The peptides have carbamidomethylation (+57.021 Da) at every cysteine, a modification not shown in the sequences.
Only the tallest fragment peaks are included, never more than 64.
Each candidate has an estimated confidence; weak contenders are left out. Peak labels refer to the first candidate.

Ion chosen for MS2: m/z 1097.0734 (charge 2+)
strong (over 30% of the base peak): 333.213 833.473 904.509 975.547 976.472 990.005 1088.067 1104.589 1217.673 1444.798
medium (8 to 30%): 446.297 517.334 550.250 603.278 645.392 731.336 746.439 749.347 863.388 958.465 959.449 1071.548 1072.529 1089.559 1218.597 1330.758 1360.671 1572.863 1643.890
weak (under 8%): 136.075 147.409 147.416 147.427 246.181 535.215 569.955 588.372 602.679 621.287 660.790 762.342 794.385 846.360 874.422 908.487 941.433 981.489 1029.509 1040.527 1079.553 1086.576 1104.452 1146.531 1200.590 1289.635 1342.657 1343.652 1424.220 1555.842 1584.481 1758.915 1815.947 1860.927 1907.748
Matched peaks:
* 246.181 = y2 +VK
* 333.213 = y3 +S
* 446.297 = y4 +I
* 517.334 = y5 +A
* 588.372 = y6 +A
* 645.392 = y7 +G
* 746.439 = y8 +T
* 833.473 = y9 +S
* 904.509 = y10 +A
* 975.547 = y11 +A
* 1104.589 = y12 +E
* 1217.673 = y13 +I
* 1330.758 = y14 +L
* 1444.798 = y15 +N
* 1572.863 = y16 +Q
* 1643.890 = y17 +A
* 1758.915 = y18 +D
* 1815.947 = y19 +G
* 990.005 = y20++ +Y
* 1040.527 = y21++ +T
* 550.250 = b5
* 621.287 = b6 +A
* 749.347 = b7 +Q
* 863.388 = b8 +N
* 976.472 = b9 +L
* 1089.559 = b10 +I
* 1218.597 = b11 +E
* 1289.635 = b12 +A
* 1360.671 = b13 +A
* 1860.927 = b19
* 1086.576 = y12-H2O
* 1555.842 = y16-NH3
* 981.489 = y20-NH3++
* 603.278 = b6-H2O
* 731.336 = b7-H2O
* 846.360 = b8-NH3
* 958.465 = b9-H2O
* 959.449 = b9-NH3
* 1071.548 = b10-H2O
* 1072.529 = b10-NH3
* 1200.590 = b11-H2O
* 1342.657 = b13-H2O
* 1343.652 = b13-NH3
* 1088.067 = parent-H2O++
* 136.075 = Imm-Y
Candidates, best first:
#1 LTYGDAQNLIEAASTGAAISVK (99%)
Modified residues: none
Formula: C95H157N25O34
Calculated mass: 2192.1325 Da
Precursor error: -0.1 ppm
Share of listed intensity explained: 91%
Order not fixed by the main ion series: V21-K22

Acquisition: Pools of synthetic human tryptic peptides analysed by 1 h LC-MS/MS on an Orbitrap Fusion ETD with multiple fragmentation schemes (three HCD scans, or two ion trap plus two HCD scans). The sample: run type: standard. Fragmentation = HCD. The sample consists of synthetic peptides.